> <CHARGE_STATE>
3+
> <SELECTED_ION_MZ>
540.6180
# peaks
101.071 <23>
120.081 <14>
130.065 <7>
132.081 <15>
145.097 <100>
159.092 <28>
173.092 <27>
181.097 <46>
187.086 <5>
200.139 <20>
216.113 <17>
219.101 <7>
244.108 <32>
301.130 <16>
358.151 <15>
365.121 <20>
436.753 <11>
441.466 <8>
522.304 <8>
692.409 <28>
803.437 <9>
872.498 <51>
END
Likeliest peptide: FGLVREAVDDTAGAAK [possible]
Neutral mass: 1618.832 Da
What each peak is: 120.08 Imm-F | 145.10 y3++ | 187.09 b2-H2O | 200.14 y2-H2O | 436.75 b8++ | 872.50 b8

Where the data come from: Cleavage enzyme: trypsin.